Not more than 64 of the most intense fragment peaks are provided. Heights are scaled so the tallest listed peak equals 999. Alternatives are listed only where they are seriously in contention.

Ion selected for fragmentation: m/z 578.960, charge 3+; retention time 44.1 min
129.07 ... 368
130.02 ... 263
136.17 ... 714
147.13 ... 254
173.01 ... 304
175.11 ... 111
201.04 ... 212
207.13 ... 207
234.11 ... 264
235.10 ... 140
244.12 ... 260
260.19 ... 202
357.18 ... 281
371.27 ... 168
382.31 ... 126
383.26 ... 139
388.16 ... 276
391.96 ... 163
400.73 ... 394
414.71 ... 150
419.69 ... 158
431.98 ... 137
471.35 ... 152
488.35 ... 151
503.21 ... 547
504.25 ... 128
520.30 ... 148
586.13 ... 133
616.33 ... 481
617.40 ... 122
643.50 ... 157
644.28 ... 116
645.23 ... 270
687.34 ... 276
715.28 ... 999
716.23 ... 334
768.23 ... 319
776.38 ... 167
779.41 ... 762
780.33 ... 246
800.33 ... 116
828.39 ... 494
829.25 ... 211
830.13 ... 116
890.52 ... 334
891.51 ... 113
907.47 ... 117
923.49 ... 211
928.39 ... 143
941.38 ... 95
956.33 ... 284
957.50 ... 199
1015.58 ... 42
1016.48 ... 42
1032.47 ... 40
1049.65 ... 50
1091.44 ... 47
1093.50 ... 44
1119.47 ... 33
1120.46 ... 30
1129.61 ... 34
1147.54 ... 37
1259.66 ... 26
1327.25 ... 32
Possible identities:
#1 AENRDELQYLDQIK 0.99
Chemical formula: C74H119N21O27
Calculated mass: 1733.8584 Da
Explained intensity: 59%
Bonds covered: 10 of 13
Source protein: Thymidylate synthase (tyms.L, A1L2V6)
Residues: 21-34
Species: Xenopus laevis
Measured neutral mass: 1733.858 Da
Ions assigned:
147.13,y1
260.19,y2
388.16,y3
503.21,y4
616.33,y5
779.41,y6
907.47,y7
768.23,y12++
201.04,b2
586.13,b5
715.28,b6
828.39,b7
414.71,b7++
956.33,b8
1119.47,b9
129.07,y1-H2O
371.27,y3-NH3
173.01,a2
1091.44,a9
136.17,immonium Y
504.25,y4 isotope
617.40,y5 isotope
716.23,b6 isotope
780.33,y6 isotope
829.25,b7 isotope
957.50,b8 isotope

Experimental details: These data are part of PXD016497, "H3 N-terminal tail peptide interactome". Taxon: Xenopus laevis. Sample details: material: egg extract; extract: biotinylated H3.3 N-terminal tail peptide pull-down, streptavidin beads. The enzyme used for digestion was trypsin. Peptides were fragmented with HCD and the spectra were recorded on Orbitrap Fusion. Expect fragment mass errors of up to 0.5 m/z.